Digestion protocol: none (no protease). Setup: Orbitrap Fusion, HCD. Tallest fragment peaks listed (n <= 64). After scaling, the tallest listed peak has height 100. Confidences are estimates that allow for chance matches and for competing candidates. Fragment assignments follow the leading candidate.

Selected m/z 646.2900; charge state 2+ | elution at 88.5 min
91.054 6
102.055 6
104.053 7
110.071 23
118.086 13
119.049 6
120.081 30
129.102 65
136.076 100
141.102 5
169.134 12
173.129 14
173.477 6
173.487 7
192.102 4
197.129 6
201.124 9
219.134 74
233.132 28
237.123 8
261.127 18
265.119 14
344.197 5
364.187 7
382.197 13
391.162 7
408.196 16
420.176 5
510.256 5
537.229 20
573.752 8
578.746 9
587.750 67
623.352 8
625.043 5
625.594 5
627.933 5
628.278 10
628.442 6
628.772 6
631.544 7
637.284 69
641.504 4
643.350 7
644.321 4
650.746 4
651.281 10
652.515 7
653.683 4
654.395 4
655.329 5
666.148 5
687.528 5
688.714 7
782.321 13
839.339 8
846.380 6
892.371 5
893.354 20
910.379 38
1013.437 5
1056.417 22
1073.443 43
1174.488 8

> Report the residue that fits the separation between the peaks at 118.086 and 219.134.
Delta = 101.048; match: threonine (T) (residue mass 101.048).

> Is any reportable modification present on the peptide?
The answer is yes: oxidation on M1.

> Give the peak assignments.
{"y1": 118.09, "y2": 219.13, "y3": 382.20, "y5": 510.26, "b2": 261.13, "b3": 408.20, "b5": 651.28, "b6": 782.32, "b7": 839.34, "b8": 910.38, "b9": 1073.44, "b10": 1174.49, "y2-18": 201.12, "y3-18": 364.19, "y9-18": 1013.44, "b2-64": 197.13, "b3-64": 344.20, "b8-64": 846.38, "b8-18": 892.37, "b8-17": 893.35, "b9-17": 1056.42, "a2": 233.13, "p-18(2+)": 637.28, "int YT-28": 237.12, "int YT": 265.12, "int FEN": 391.16, "imm. E": 102.06, "imm. M": 104.05, "imm. F": 120.08, "imm. Y": 136.08}

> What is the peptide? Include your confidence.
M[Oxidation]LFENMGAYTV
Match confidence: high

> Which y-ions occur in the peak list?
y1, y2, y3 and y5.

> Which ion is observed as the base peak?
m/z 136.076 corresponds to imm. Y, i.e. the immonium ion of tyrosine.

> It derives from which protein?
Ornithine decarboxylase (ODC1, P11926), residues 381 to 391.

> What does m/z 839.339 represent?
Ion b7 is the peak at m/z 839.339: the first 7 residues (MLFENMG), charge 1+.